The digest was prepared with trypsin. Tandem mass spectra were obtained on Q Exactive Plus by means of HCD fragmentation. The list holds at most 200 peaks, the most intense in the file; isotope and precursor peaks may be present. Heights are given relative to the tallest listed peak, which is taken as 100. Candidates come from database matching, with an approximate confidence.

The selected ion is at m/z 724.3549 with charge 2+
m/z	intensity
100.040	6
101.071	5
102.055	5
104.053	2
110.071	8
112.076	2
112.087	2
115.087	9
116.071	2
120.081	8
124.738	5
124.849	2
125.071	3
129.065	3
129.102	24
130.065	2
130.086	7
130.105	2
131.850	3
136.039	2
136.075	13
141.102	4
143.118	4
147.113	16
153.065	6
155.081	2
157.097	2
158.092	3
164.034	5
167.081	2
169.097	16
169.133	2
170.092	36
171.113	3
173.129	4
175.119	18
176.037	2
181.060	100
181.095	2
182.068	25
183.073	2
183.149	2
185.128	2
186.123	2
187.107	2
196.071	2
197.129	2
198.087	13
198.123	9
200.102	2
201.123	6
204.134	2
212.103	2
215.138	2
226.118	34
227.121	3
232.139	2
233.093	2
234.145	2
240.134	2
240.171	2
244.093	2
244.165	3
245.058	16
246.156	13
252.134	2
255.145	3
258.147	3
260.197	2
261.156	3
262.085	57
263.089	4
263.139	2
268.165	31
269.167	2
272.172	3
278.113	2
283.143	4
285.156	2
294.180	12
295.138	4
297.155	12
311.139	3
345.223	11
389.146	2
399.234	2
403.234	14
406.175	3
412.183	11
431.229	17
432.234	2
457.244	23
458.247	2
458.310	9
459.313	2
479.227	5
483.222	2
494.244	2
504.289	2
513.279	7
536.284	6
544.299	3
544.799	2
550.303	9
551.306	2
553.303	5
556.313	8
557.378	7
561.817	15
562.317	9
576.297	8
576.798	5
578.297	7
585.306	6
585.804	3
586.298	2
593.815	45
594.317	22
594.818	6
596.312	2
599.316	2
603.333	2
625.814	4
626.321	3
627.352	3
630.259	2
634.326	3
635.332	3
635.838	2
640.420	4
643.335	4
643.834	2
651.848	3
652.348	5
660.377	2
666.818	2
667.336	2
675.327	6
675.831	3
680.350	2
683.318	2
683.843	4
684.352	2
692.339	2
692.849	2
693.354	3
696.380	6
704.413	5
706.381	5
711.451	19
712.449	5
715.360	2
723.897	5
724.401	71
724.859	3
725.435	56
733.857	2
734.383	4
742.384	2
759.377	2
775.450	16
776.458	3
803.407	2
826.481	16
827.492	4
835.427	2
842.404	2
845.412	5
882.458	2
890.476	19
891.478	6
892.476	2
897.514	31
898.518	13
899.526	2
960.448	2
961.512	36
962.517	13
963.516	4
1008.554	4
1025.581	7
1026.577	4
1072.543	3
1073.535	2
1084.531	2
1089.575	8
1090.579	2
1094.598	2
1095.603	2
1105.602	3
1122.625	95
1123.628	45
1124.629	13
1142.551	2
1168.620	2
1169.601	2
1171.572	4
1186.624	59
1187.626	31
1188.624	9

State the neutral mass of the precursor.
1446.695 Da = 2 × (m/z − 1.00728).

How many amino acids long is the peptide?
13 residues.

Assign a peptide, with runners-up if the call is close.
NM[Oxidation]PQADAM[Oxidation]VLVAR (prob. 0.99)

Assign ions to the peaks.
101.071: Imm-Q | 104.053: Imm-M | 112.087: Imm-R-NH3 | 158.092: y1-NH3 | 175.119: y1 | 198.087: b2-CH4SO | 245.058: b2-NH3 | 246.156: y2 | 262.085: b2 | 263.089: b2 M+1 | 295.138: b3-CH4SO | 297.155: internal PQA | 345.223: y3 | 412.183: internal PQAD | 431.229: internal AM[Oxidation]VL | 432.234: internal AM[Oxidation]VL M+1 | 458.310: y4 | 459.313: y4 M+1 | 483.222: internal PQADA | 536.284: y10-H2O++ | 557.378: y5 | 561.817: y11-CH4SO++ | 562.317: y11-CH4SO++ M+1 | 585.306: y11-NH3++ | 585.804: y11-NH3++ M+1 | 593.815: y11++ | 594.317: y11++ M+1 | 594.818: y11++ M+2 | 630.259: internal PQADAM[Oxidation] | 635.332: y12-CH4SO++ | 635.838: y12-CH4SO++ M+1 | 667.336: y12++ | 704.413: y6 | 711.451: y7-CH4SO | 712.449: y7-CH4SO M+1 | 775.450: y7 | 776.458: y7 M+1 | 826.481: y8-CH4SO | 890.476: y8 | 891.478: y8 M+1 | 892.476: y8 M+2 | 897.514: y9-CH4SO | 898.518: y9-CH4SO M+1 | 899.526: y9-CH4SO M+2 | 961.512: y9 | 962.517: y9 M+1 | 963.516: y9 M+2 | 1072.543: y10-NH3 | 1089.575: y10 | 1090.579: y10 M+1 | 1122.625: y11-CH4SO | 1123.628: y11-CH4SO M+1 | 1124.629: y11-CH4SO M+2 | 1168.620: y11-H2O | 1169.601: y11-NH3 | 1186.624: y11 | 1187.626: y11 M+1 | 1188.624: y11 M+2

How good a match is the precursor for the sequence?
The error is -0.5 ppm relative to the theoretical m/z of 724.3552.

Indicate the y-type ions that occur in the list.
y1, y2, y3, y4, y5, y6, y7, y8, y9, y10, y11 and y12.

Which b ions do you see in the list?
b2.

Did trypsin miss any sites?
It has none.